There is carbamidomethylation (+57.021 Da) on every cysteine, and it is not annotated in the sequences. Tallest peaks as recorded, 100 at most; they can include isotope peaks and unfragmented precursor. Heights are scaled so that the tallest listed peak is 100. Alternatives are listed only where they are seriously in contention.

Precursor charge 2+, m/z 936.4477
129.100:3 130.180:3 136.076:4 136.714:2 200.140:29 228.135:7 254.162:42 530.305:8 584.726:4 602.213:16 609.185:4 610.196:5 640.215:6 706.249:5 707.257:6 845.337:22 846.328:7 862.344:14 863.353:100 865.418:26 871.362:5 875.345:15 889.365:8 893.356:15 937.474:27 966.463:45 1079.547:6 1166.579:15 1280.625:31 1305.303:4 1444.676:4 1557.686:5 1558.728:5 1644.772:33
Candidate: NISGGYNSLTGYDNQIR (prob. 90%)
Mods: none; Molecular formula: C79H122N24O29; Monoisotopic mass: 1870.8810 Da; Cleavages seen: 7 of 16; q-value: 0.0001; Measured neutral mass: 1870.881 Da; Order not fixed by the main ion series: N1-I2, S3-Y6, G11-D13, N14-R17
What each peak is: imm. Y 136.076, a(2) 200.140, b(2) 228.135, y(4) 530.305, y(7) 865.418, y(8) 966.463, y(9) 1079.547, y(10) 1166.579, y(11) 1280.625, y(15) 1644.772

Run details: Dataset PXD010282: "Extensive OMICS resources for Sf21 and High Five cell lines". Organisms in this study: Spodoptera frugiperda and Trichoplusia ni. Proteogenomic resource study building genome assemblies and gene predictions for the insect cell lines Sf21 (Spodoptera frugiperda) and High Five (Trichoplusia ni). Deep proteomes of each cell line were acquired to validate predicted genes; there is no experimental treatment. Protein digestion was performed with trypsin. Processing: isotope clusters collapsed and converted to charge 1; other peaks left as measured.